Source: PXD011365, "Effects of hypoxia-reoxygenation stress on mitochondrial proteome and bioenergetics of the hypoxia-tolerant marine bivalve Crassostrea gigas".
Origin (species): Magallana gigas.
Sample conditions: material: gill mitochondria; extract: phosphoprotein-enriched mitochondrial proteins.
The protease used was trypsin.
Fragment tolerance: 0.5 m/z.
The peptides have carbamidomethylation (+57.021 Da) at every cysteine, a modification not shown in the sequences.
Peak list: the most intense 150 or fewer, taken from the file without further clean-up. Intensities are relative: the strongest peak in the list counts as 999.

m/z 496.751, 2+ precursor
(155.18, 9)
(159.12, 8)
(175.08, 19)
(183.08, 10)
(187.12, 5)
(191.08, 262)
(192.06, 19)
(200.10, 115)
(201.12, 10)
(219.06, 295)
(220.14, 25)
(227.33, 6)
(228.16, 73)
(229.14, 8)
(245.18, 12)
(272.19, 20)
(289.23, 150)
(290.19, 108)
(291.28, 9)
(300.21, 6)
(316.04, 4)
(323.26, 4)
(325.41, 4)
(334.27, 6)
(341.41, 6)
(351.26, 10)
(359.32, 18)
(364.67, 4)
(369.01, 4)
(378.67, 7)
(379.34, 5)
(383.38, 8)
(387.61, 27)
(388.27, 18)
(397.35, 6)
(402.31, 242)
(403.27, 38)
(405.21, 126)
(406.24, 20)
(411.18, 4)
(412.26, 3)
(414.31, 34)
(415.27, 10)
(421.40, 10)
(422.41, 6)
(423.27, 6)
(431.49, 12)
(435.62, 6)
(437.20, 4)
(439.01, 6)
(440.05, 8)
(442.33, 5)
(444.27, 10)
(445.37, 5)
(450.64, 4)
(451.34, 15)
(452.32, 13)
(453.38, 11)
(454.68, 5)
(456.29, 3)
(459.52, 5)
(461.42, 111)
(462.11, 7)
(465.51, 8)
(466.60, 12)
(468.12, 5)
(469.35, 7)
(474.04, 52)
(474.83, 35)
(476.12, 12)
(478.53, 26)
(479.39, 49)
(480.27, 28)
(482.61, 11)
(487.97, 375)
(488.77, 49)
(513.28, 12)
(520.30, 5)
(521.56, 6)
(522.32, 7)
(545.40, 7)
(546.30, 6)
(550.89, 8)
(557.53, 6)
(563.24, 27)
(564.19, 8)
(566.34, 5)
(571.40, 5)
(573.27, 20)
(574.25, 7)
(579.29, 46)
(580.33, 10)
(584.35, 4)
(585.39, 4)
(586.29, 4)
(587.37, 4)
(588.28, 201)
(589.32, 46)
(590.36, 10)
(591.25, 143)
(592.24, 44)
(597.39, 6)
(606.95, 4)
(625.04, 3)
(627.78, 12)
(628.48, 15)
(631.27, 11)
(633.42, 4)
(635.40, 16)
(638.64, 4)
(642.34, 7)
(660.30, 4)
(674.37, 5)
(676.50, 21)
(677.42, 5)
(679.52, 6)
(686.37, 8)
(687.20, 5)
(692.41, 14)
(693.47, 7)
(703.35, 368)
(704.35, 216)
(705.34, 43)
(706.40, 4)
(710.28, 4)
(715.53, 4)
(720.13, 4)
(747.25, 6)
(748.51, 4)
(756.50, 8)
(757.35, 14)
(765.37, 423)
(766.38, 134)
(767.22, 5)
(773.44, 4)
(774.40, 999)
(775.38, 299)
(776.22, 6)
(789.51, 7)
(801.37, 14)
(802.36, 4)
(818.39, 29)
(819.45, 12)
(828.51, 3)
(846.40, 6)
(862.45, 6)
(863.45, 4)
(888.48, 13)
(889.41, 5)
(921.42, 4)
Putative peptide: AFADWINR
Probability: 0.99
Elemental formula: C46H65N13O12; Calculated mass: 991.4876 Da; Intensity explained: 64%; Bond coverage: 7 of 7
Assignments:
  289.23 y2
  402.31 y3
  588.28 y4
  703.35 y5
  774.40 y6
  387.61 y6^2
  461.42 y7^2
  219.06 b2
  290.19 b3
  405.21 b4
  591.25 b5
  818.39 b7
  573.27 b5-H2O
  191.08 a2
  563.24 a5
  487.97 parent-H2O^2
  403.27 y3 M+1
  406.24 b4 M+1
  574.25 b5-H2O M+1
  589.32 y4 M+1
  592.24 b5 M+1
  775.38 y6 M+1
  819.45 b7 M+1